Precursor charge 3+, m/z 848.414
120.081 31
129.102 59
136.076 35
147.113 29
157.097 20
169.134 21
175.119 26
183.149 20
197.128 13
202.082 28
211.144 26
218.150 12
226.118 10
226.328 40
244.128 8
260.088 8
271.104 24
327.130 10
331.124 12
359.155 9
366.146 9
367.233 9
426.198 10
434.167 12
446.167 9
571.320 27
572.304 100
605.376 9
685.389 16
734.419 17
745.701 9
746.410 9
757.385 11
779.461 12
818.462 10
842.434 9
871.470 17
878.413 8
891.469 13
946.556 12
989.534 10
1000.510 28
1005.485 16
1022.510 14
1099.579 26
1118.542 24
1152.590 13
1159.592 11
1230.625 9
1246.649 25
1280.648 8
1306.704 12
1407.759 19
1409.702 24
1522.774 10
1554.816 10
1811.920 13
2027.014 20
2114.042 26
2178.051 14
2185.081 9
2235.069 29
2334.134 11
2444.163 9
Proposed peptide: VGSDASSQQEFTSC[+57.0215]LKETLSGLAK, firm, 99%
Mods: carbamidomethylation on C14
Bond coverage: 15 of 23
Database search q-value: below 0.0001
Observed mass: 2542.220 Da
Peaks accounted for:
| m/z | ion |
|---|---|
| 120.081 | immonium F |
| 129.102 | a2 |
| 147.113 | y1 |
| 157.097 | b2 |
| 218.150 | y2 |
| 226.118 | b3-H2O |
| 244.128 | b3 |
| 260.088 | int. GSD |
| 331.124 | int. GSDA |
| 359.155 | b4 |
| 818.462 | y8 |
| 842.434 | y15++ |
| 946.556 | y9 |
| 1306.704 | y12 |
| 1407.759 | y13 |
| 1554.816 | y14 |
| 1811.920 | y16 |
| 2027.014 | y18 |
| 2114.042 | y19 |
| 2185.081 | y20 |
| 2444.163 | y23 |

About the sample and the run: The specimen is from Rattus norvegicus. The sample: strain: Brown Norway; material: visual cortex; treatment: orchiectomy. Proteins were cut into peptides with trypsin. Acquisition instrument: Orbitrap Exploris 480.